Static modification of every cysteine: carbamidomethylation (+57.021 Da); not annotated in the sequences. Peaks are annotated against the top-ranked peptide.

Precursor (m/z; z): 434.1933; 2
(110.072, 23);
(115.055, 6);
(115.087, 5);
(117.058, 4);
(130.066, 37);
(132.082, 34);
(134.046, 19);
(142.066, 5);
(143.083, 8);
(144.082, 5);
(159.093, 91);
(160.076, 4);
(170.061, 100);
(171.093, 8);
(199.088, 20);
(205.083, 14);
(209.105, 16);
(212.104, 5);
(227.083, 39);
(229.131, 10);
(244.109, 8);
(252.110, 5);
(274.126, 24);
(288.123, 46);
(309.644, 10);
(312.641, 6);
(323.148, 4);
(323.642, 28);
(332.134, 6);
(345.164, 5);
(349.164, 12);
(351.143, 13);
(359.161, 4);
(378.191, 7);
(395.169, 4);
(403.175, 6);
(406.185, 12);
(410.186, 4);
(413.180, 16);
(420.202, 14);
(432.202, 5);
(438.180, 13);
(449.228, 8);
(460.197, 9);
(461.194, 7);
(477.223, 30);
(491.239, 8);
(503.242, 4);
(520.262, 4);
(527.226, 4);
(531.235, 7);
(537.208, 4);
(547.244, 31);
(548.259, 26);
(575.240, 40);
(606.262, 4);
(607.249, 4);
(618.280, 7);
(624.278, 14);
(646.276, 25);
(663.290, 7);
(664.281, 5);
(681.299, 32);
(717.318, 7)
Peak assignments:
- 110.072: imm(H)
- 115.087: AA-CO internal
- 134.046: y1
- 143.083: AA internal
- 159.093: imm(W)
- 205.083: y2
- 209.105: HA internal
- 212.104: PN internal
- 244.109: b2
- 252.110: NH internal
- 288.123: b5-NH3^2
- 312.641: y6^2
- 323.148: NHA internal
- 323.642: b6-NH3^2
- 349.164: PNH internal
- 359.161: b7-NH3^2
- 395.169: y4-H2O
- 406.185: GPNH internal
- 413.180: y4
- 420.202: PNHA internal
- 438.180: b4-NH3
- 491.239: PNHAA internal
- 527.226: y5
- 575.240: b5-NH3
- 606.262: y6-H2O
- 607.249: y6-NH3
- 624.278: y6
- 646.276: b6-NH3
- 663.290: y7-H2O
- 681.299: y7
- 717.318: b7-NH3
Best match: WGPNHAAD, 99%
PTMs: none
Chemical formula: C38H50N12O12
Error: +5.7 ppm
Intensity explained: 50%
Backbone bonds with an ion: 6 of 7
Protein: ADP-ribose pyrophosphatase, mitochondrial (NUDT9, Q9BW91)
Protein positions: 165-172
Measured neutral mass: 866.372 Da

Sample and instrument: Species sampled: Homo sapiens. The technique used to fragment the peptides was HCD.